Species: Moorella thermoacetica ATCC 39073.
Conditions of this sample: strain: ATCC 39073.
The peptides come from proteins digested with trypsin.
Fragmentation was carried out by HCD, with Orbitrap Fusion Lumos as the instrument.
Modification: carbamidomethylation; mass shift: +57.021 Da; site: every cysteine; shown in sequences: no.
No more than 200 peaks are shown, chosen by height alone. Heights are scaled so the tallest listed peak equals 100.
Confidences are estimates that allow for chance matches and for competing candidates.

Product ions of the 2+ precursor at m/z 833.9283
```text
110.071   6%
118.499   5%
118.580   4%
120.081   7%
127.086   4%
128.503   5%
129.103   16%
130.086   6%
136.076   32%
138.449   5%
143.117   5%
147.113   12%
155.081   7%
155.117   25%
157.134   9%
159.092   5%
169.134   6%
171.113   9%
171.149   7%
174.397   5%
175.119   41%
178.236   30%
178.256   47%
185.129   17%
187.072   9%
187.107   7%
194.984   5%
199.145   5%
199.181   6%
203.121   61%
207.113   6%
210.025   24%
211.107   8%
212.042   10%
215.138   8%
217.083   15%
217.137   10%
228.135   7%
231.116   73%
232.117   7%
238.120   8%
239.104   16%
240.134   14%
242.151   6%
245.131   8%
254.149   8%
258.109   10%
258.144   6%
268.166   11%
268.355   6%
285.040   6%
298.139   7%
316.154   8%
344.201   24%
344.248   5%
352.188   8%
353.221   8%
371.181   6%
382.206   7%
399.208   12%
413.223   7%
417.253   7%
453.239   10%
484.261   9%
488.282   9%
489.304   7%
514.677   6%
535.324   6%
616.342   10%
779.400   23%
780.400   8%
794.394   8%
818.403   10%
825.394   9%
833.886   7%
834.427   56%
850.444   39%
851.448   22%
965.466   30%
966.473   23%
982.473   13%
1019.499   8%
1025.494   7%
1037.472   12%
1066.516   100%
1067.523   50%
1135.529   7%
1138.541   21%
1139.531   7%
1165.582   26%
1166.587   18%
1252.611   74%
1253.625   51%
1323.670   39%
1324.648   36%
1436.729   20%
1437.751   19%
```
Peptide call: VMLASVTDAYQAIER (very high, 99%)
Formula: C72H119N19O24S
Error: +1.5 ppm
Explained intensity: 53%
Bonds covered: 12 of 14
Neutral mass: 1665.842 Da
Stretches of unproven order: V1-M2, I13-E14
Peak assignments: y1 +R at 175.119, y3 +IE at 417.253, y4 +A at 488.282, y5 +Q at 616.342, y6 +Y at 779.400, y7 +A at 850.444, y8 +D at 965.466, y9 +T at 1066.516, y10 +V at 1165.582, y11 +S at 1252.611, y12 +A at 1323.670, y13 +L at 1436.729, b2 +VM at 231.116, b3 +L at 344.201, b5-H2O at 484.261, a2 at 203.121, int. LA-CO at 157.134, int. LA at 185.129, int. DA at 187.072, int. SV at 187.107, int. TD at 217.083, int. ML-CO at 217.137, int. ASV-H2O at 240.134, int. ML at 245.131, int. ASV at 258.144, immonium Y at 136.076, b2 M+1 at 232.117, y6 M+1 at 780.400, y7 M+1 at 851.448, y8 M+1 at 966.473, y9 M+1 at 1067.523, y10 M+1 at 1166.587